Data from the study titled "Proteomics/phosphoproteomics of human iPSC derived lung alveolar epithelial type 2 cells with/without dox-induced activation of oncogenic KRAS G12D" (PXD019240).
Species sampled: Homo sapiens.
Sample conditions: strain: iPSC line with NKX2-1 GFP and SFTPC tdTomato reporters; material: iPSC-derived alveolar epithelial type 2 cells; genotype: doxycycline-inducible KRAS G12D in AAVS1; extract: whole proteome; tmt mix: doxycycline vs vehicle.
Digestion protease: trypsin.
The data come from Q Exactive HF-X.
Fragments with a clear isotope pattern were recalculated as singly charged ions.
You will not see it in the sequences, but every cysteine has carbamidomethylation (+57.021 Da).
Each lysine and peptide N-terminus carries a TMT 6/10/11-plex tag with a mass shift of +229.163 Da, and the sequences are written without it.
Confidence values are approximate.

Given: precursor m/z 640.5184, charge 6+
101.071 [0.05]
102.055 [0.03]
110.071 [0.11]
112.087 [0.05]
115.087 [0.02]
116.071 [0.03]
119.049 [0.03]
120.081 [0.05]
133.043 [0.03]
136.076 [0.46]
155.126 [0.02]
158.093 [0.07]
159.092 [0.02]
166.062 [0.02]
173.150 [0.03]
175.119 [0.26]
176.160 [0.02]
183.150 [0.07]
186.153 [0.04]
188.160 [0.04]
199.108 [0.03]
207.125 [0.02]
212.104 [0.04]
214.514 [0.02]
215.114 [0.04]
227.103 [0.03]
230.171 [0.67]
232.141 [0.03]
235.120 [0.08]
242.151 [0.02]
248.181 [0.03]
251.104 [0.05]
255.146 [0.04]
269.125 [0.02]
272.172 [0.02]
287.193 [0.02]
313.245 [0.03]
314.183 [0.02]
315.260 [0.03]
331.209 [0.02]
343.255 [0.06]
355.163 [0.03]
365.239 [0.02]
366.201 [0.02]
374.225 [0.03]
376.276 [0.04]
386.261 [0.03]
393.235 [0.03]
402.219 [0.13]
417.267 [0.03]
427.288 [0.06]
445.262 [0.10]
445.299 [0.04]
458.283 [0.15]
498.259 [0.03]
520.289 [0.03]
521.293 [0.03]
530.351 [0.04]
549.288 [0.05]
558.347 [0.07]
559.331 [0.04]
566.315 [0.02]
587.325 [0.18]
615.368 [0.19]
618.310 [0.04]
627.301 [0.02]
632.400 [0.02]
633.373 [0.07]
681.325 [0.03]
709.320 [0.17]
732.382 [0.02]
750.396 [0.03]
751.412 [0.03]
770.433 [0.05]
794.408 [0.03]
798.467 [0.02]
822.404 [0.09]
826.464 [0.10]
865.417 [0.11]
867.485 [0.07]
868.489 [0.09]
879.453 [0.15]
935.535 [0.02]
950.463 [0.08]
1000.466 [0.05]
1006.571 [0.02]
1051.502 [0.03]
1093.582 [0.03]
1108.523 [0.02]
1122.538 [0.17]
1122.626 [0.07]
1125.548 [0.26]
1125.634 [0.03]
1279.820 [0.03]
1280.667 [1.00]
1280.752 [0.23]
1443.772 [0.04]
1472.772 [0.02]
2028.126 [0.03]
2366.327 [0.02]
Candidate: IDEYDYSKPIQGQQKKPFEEHWR (firm, 99%)
Modifications: only the fixed ones; Elemental formula: C165[13C]16H273N39[15N]4O48; Calculated mass: 3837.0661 Da; Precursor mass error: +0.2 ppm; Explained intensity: 34%; Bonds covered: 11 of 22; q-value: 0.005; Source protein: Succinate dehydrogenase [ubiquinone] flavoprotein subunit, mitochondrial (SDHA, P31040); Position in protein: 601-623; Observed mass: 3837.067 Da
Matched peaks: Q immonium (101.071), E immonium (102.055), H immonium (110.071), R-NH3 immonium (112.087), F immonium (120.081), Y immonium (136.076), y1-NH3 (158.093), W immonium (159.092), y1 (175.119), intact tag (230.171), a1 (315.260), b1 (343.255), b2 (458.283), y3 (498.259), a3 (559.331), b3 (587.325), y4 (627.301), b4-H2O (732.382), b4 (750.396), b5 (865.417), y7 (1000.466), b8 (1472.772), y12 (2028.126), y15 (2366.327)